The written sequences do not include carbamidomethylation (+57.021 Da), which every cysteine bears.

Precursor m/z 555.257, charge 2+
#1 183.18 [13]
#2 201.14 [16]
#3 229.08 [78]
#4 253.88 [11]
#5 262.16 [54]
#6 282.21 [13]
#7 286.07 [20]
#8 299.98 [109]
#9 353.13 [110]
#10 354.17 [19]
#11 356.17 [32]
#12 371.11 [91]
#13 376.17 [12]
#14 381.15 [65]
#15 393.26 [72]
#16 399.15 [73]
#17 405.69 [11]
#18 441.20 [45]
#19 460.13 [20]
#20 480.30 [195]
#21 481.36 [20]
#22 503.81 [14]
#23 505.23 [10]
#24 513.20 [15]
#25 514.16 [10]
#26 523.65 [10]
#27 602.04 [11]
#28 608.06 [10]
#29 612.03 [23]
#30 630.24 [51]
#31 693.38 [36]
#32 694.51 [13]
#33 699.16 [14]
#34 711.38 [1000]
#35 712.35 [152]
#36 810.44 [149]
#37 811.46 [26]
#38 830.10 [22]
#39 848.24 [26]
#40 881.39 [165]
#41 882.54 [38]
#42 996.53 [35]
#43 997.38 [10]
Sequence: LDAVCASMSR (very strong, 99%)
PTMs: only the fixed ones | Theoretical neutral mass: 1108.5005 Da | Share of listed intensity explained: 87% | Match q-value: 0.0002 | Organism: Bacillus subtilis | Observed mass: 1108.499 Da
Fragment matches:
y6 711.38
y4 480.30
y8 881.39
y6 isotope 712.35
y7 810.44
b3 299.98
a4 371.11
b2 229.08
b4 399.15
y3 393.26
b4-H2O 381.15
y2 262.16
b6 630.24
y8++ 441.20
y8 isotope 882.54
y6-H2O 693.38
y9 996.53
y6++ 356.17
y7 isotope 811.46
b8 848.24
y4 isotope 481.36
y6-H2O isotope 694.51
y9 isotope 997.38

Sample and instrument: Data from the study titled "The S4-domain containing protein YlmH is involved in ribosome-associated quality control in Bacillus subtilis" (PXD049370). The sample was taken from Bacillus subtilis subsp. subtilis str. 168. Conditions of this sample: strain: 168; material: cells; medium: LB; extract: anti-FLAG affinity pull-down, in-gel tryptic digest. Cleaved with trypsin. The instrument in this experiment was Q Exactive Plus. Expect fragment mass errors of up to 0.5 m/z.